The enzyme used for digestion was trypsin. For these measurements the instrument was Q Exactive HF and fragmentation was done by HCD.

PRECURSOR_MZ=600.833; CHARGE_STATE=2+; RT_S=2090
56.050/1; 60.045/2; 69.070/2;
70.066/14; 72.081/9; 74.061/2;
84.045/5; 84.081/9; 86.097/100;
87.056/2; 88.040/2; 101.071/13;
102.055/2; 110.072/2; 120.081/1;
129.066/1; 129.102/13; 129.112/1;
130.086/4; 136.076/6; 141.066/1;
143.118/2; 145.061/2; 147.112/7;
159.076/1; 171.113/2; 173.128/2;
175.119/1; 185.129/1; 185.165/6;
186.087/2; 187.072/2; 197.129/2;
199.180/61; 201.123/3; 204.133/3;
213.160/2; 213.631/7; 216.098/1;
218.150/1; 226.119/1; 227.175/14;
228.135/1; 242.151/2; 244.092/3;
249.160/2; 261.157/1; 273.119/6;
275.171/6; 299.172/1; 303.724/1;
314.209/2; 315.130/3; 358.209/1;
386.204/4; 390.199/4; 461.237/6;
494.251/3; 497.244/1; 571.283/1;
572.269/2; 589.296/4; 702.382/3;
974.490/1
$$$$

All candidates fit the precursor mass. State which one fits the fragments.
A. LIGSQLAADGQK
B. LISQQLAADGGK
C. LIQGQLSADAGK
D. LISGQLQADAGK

Answer: D, LISGQLQADAGK.

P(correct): 99%
Matched peaks: 147.112 -> y1 | 204.133 -> y2 | 275.171 -> y3 | 390.199 -> y4 | 461.237 -> y5 | 589.296 -> y6 | 702.382 -> y7 | 974.490 -> y10 | 227.175 -> b2 | 314.209 -> b3 | 129.102 -> y1-H2O | 130.086 -> y1-NH3 | 571.283 -> y6-H2O | 572.269 -> y6-NH3 | 199.180 -> a2 | 129.066 -> int(AG) | 145.061 -> int(SG) | 159.076 -> int(AD-CO) | 173.128 -> int(IS-CO) | 186.087 -> int(GQ) | 187.072 -> int(AD) | 201.123 -> int(IS) | 242.151 -> int(QL) | 244.092 -> int(DAG) | 273.119 -> int(SGQ) | 299.172 -> int(GQL) | 315.130 -> int(QAD) | 386.204 -> int(ISGQ) | 60.045 -> imm(S) | 84.045 -> imm(Q-NH3) | 84.081 -> imm(K-NH3) | 86.097 -> imm(L/I) | 88.040 -> imm(D) | 101.071 -> imm(Q)